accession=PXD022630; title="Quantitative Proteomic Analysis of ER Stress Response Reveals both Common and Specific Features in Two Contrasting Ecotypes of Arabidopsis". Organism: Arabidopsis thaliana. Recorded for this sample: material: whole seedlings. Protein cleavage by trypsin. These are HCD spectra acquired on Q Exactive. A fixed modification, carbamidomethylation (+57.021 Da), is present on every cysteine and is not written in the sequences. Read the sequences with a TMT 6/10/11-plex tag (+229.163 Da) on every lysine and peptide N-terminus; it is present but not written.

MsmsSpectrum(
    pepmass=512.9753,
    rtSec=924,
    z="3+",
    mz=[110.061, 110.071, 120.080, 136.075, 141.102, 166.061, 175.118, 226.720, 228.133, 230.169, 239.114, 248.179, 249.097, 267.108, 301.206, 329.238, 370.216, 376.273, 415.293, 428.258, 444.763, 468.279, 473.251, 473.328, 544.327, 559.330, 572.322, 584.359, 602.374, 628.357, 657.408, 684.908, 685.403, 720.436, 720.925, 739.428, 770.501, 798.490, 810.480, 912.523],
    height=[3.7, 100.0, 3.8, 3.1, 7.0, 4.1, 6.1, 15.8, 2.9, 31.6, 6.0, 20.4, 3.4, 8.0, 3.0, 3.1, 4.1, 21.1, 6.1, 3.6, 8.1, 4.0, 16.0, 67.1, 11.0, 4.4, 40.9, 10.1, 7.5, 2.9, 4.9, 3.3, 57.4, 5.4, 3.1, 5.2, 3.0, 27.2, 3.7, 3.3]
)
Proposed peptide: ENVLIHEPK
P(correct): 99%
Elemental formula: C64[13C]8H119N15[15N]2O19
Error: -2.4 ppm
Matched intensity: 79%
Bonds covered: 7 of 8
Observed mass: 1535.904 Da
Peak identities: 376.273 y(1)+; 473.328 y(2)+; 602.374 y(3)+; 739.428 y(4)+; 370.216 y(4)++; 473.251 b(2)+; 572.322 b(3)+; 685.403 b(4)+; 798.490 b(5)+; 468.279 b(6)++; 584.359 y(3)-H2O+; 544.327 a(3)+; 657.408 a(4)+; 770.501 a(5)+; 239.114 internal-HE-CO; 249.097 internal-HE-H2O; 267.108 internal-HE; 110.071 H immonium; 230.169 tag ion